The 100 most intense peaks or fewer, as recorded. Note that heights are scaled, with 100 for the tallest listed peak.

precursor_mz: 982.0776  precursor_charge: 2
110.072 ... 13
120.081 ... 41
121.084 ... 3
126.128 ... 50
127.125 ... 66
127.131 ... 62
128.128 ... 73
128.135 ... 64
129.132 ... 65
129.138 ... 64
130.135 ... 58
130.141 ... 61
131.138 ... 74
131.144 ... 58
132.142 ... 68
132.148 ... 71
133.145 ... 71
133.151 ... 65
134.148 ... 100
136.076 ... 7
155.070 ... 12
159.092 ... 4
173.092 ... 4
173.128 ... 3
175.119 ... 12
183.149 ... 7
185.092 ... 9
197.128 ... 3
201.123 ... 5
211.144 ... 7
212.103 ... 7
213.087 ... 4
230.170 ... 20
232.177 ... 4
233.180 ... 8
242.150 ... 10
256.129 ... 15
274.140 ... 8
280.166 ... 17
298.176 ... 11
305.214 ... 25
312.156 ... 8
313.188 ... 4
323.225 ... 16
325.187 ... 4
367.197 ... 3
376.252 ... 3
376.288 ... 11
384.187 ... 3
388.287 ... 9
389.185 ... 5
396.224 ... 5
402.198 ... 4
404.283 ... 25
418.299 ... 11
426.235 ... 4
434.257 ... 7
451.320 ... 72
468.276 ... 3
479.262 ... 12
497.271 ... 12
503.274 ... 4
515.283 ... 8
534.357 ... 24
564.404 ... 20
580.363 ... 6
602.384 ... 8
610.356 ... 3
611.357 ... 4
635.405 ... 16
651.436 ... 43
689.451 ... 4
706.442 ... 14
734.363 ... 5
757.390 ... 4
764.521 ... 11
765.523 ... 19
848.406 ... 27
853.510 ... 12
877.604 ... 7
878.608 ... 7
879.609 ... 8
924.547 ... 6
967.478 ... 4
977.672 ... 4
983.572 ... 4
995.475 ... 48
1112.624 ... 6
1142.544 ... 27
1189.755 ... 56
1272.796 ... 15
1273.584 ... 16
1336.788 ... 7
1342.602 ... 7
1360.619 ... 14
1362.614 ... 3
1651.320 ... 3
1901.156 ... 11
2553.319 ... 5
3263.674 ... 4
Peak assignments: 126.128 reporter ion, 127.125 reporter ion, 127.131 reporter ion, 128.128 reporter ion, 128.135 reporter ion, 129.132 reporter ion, 129.138 reporter ion, 130.135 reporter ion, 130.141 reporter ion, 131.138 reporter ion, 131.144 reporter ion, 132.142 reporter ion, 132.148 reporter ion, 133.145 reporter ion, 133.151 reporter ion, 134.148 reporter ion, 185.092 b(2)-H2O, 242.150 ALG internal, 256.129 b(3)-H2O, 274.140 b(3), 305.214 whole tag, 312.156 PDV internal, 313.188 ALGA internal, 389.185 GAIM(ox) internal, 426.235 b(5)-H2O, 451.320 y(1), 497.271 b(6)-H2O, 515.283 b(6), 564.404 y(2), 610.356 b(7)-H2O, 651.436 y(3), 757.390 b(8)-H2O, 764.521 y(4), 877.604 y(5), 878.608 y(5) isotope
Peptide: TTALGAIM(ox)PDVLLSIK(tmtpro) (probable)
Molecular formula: C82[13C]7H156N18[15N]2O26S
Precursor error: +0.5 ppm
Intensity explained: 66%
Observed mass: 1962.141 Da

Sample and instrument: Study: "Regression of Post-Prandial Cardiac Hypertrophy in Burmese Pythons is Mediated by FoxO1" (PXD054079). Sample organism: Python bivittatus. Recorded for this sample: material: heart ventricle tissue; mixed: pooled feeding timepoints (TMT multiplex). The digestion used trypsin. Measurements were performed with Q Exactive HF-X as the instrument. The software merged each recognised isotope cluster into one peak at charge 1.